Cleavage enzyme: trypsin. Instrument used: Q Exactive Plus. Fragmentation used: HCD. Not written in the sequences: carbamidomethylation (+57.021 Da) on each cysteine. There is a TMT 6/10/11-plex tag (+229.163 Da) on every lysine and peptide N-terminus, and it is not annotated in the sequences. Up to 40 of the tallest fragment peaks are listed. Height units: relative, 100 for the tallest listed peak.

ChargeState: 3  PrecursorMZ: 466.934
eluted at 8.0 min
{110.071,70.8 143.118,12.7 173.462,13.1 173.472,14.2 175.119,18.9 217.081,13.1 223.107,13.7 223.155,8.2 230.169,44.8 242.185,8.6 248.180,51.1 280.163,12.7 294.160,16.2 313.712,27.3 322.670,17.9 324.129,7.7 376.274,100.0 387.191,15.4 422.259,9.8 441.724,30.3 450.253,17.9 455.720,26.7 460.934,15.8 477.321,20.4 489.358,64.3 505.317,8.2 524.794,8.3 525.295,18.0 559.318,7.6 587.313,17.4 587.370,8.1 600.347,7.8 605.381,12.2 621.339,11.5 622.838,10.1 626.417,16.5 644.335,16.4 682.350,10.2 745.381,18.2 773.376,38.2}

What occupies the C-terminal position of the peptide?
Lysine (K)

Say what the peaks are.
H immonium 110.071, intact tag 230.169, b3²⁺ 294.160, y3²⁺ 313.712, b4²⁺ 322.670, internal-HGE 324.129, y1 376.274, b5²⁺ 387.191, a2 422.259, b2 450.253, b6²⁺ 455.720, precursor-H2O³⁺ 460.934, y2 489.358, a3 559.318, b3 587.313, y3 626.417, b4 644.335, a5 745.381, b5 773.376

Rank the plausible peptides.
GYHGEHIK
Confidence: 99%

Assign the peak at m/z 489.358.
The signal at m/z 489.358 is annotated y2: the last 2 residues (IK), charge 1+.

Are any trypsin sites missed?
There are none.

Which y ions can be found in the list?
y1, y2 and y3.